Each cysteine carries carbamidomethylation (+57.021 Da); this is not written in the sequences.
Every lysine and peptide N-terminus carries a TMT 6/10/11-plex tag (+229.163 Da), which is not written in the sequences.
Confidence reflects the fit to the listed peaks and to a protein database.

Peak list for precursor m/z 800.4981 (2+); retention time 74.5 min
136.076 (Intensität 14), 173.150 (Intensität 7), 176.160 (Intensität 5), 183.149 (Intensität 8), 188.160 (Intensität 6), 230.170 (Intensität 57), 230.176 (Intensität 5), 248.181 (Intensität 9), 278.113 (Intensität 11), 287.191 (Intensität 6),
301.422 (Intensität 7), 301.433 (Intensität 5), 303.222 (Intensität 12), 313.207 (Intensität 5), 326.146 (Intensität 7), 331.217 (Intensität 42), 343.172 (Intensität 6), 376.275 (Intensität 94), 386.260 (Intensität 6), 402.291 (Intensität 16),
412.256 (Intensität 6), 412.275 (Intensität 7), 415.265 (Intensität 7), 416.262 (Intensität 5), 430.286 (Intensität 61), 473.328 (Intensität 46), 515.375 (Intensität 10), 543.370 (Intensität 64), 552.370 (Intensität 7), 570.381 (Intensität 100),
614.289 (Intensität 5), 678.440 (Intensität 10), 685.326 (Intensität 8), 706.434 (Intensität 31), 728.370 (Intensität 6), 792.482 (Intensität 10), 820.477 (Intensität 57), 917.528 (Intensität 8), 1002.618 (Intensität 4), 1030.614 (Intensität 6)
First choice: TVLYNPLPPK (confidence 99%)
Calculated mass: 1598.9802 Da
Share of listed intensity explained: 85%
Backbone bonds with an ion: 9 of 9
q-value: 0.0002
Organism: Mus musculus
Measured neutral mass: 1598.982 Da
Residues whose order the peaks leave open: none
Peak assignments: {"136.076": "Imm-Y", "230.170": "whole tag", "278.113": "int. YN", "303.222": "a1", "331.217": "b1", "376.275": "y1", "402.291": "a2", "412.275": "b2-H2O", "430.286": "b2", "473.328": "y2", "515.375": "a3", "543.370": "b3", "552.370": "y3-H2O", "570.381": "y3", "678.440": "a4", "706.434": "b4", "792.482": "a5", "820.477": "b5", "917.528": "b6", "1002.618": "a7", "1030.614": "b7"}

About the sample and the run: The analysed material came from Mus musculus. Insoluble proteome of hippocampus from 12-month-old wild-type and N40K transgenic mice (splicing-related Alzheimer's disease model) was profiled to find protein changes in insoluble fractions. Samples were TMT-multiplexed and fractionated by basic pH reverse-phase chromatography before LC-MS/MS. Experimental condition: run type: fraction series; material: hippocampus; time: 12 months of age; extract: RIPA-insoluble fraction (8 M urea, 2% SDS); tmt mix: wild type and N40K transgenic; fraction: 30. Proteins were digested with trypsin. The peptide ions were fragmented by HCD; the mass spectrometer was Q Exactive HF.